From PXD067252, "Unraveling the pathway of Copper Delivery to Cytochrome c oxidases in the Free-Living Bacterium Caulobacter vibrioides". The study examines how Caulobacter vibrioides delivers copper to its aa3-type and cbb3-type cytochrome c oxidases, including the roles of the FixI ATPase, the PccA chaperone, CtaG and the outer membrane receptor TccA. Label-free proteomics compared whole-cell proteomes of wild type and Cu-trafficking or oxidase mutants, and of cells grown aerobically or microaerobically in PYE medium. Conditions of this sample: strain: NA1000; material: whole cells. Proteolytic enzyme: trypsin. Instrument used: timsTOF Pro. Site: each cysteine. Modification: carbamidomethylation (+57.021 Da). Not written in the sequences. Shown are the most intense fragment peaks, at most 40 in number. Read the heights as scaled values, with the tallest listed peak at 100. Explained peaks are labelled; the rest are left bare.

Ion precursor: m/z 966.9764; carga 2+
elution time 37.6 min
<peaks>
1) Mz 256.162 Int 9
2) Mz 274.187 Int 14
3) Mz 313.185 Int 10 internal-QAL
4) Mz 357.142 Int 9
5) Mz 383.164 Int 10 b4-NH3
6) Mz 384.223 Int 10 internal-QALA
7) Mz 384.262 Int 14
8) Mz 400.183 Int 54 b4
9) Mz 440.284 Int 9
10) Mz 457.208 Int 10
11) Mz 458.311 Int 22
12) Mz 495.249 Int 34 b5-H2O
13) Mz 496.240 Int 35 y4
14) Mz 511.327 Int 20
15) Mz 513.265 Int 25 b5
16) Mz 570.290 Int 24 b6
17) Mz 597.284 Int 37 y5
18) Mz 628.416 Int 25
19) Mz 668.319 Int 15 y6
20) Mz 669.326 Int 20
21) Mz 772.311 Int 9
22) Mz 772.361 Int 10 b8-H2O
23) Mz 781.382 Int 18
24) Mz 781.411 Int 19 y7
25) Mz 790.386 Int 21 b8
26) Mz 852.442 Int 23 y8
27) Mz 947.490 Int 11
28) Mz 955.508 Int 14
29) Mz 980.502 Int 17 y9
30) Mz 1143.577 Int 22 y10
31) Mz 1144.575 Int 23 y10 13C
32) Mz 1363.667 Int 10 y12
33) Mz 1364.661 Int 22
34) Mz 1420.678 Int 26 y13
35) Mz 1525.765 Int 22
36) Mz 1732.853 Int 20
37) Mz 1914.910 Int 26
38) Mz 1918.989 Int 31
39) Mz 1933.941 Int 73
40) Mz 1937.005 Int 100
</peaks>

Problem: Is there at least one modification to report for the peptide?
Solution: None.

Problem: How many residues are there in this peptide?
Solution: Peptide length = 18 residues.

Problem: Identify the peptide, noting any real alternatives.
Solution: AQAELGGYYQALATGEYK (99%)

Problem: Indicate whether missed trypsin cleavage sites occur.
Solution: Missed cleavages: none.